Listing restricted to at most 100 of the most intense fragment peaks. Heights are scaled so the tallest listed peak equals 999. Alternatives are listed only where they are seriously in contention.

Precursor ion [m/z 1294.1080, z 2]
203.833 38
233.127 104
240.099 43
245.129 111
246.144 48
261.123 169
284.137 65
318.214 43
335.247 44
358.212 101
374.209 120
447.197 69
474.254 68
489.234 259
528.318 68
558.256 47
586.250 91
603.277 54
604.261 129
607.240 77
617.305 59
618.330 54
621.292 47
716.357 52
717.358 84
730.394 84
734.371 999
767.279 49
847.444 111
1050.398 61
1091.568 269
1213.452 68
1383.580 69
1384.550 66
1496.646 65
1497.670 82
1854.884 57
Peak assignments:
mz,ion
246.144,y2
474.254,y4
734.371,y6
847.444,y7
1091.568,y9
607.240,b5
767.279,b6
1050.398,b8
1213.452,b9
1383.580,b11
1496.646,b12
716.357,y6-18
717.358,y6-17
240.099,b2-18
233.127,PY-28 internal
245.129,PF internal
261.123,PY internal
284.137,PW internal
358.212,LPF internal
374.209,IPY internal
489.234,PYLD internal
603.277,PYLDN internal
617.305,PWYIG internal
618.330,PFIPY internal
730.394,PWYIGL internal
Plausible peptides:
  EQSDFC[+57.0215]PWYIGLPFIPYLDNL (0.99)
Modified residues: carbamidomethylation on C6
Molecular formula: C124H171N25O34S
Calculated monoisotopic mass: 2586.2141 Da
Explained intensity: 81%
Bonds covered: 10 of 20
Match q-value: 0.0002
Protein match: G1 to S phase transition 1 (Gspt1, A0A8C2QF63)
Location: 405-425
Organism: Cricetulus griseus
Cleavage: one end was not made by the enzyme

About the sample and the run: The sample originates from Cricetulus griseus. Conditions of this sample: strain: CHO-K1 (monoclonal antibody producing); material: cells; medium: SFM-II; treatment: temperature shift to 31 °C. The protease used was trypsin. Mass spectrometer Orbitrap Eclipse, fragmentation HCD.